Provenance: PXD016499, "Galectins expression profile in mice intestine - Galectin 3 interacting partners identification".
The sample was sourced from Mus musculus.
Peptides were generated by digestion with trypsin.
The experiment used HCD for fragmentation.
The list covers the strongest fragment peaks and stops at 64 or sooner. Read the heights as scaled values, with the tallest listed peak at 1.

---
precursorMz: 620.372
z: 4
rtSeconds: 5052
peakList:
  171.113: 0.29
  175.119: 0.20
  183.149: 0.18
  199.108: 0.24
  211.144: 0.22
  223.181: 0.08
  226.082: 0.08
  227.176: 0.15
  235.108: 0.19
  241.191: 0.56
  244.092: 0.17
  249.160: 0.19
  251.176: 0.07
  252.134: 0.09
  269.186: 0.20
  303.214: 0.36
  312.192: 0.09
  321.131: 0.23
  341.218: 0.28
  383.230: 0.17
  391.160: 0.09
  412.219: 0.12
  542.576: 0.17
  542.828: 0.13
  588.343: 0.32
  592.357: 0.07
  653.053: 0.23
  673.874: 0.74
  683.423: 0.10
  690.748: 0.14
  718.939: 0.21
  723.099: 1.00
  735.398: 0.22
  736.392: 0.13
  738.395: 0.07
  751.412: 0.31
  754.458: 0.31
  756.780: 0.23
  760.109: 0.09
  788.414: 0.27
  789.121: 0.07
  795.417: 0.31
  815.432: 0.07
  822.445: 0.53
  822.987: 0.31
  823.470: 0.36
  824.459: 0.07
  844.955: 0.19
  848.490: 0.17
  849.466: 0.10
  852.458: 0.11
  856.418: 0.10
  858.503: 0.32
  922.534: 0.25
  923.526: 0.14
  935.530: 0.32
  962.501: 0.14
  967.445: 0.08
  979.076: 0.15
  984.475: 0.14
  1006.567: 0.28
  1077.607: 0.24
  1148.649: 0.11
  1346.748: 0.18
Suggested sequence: IPTPLLQAHAAAQALLRPLVAGTR
Reliability: 0.99
Close rivals: n/a
Mods: none
Formula: C112H192N34O29
Calculated mass: 2477.4594 Da
Share of listed intensity explained: 33%
Backbone bonds with an ion: 11 of 23
Protein match: Transmembrane protein 102 (Tmem102, Q3UPR7)
Position in protein: 379-402
Measured neutral mass: 2477.459 Da
Order taken from the database: I1-P2, A12-T23
Assignments: y1 = 175.119; a2 = 183.149; b2 = 211.144; b3 = 312.192; internal LVAG = 341.218; y21 4+ = 542.576; y21 4+ isotope = 542.828; y19 3+ = 653.053; y13 2+ = 683.423; y20 3+ = 690.748; y14 2+ = 718.939; y21 3+ = 723.099; y15 2+ = 754.458; y22 3+ = 756.780; y16 2+ = 822.987; y17 2+ = 858.503; y18 2+ = 922.534; y19 2+ = 979.076